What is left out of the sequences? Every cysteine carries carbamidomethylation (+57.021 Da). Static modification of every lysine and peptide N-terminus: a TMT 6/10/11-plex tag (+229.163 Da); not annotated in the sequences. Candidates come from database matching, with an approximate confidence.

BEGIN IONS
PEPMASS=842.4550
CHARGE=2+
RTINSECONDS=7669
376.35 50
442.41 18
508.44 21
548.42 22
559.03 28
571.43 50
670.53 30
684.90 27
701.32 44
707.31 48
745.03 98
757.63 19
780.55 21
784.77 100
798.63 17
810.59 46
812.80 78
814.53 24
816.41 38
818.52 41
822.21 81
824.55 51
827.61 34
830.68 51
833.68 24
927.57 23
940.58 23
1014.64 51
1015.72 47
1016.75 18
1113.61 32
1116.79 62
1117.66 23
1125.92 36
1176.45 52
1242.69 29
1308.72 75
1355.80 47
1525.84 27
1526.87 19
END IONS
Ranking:
- VLEVSFCEDK (prob. 99%)
Error: -0.0 ppm
Explained intensity: 30%
Bonds covered: 7 of 9
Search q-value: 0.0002
Protein: Chromodomain-helicase-DNA-binding protein 9 (CHD9, Q3L8U1)
Protein positions: 778-787
Interpreted peaks: 376.35 [y1] | 442.41 [b2] | 548.42 [y7-H2O^2+] | 571.43 [b3] | 670.53 [b4] | 757.63 [b5] | 780.55 [y4] | 833.68 [p-H2O^2+] | 927.57 [y5] | 1014.64 [y6] | 1113.61 [y7] | 1242.69 [y8] | 1308.72 [b9] | 1355.80 [y9]

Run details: Sample species: Homo sapiens. Experimental condition: run type: fraction series; strain: Jurkat; material: cells; health: T-cell acute lymphoblastic leukemia cell line; time: 4 hours; tmt channels: vehicle (DMSO) x3, ALV1 1 µM, ALV2 1 µM; fraction: 18. Enzyme used for proteolysis: trypsin. Instrument: Orbitrap Fusion Lumos, CID. Fragment masses are of low resolution, good to about 0.5 m/z.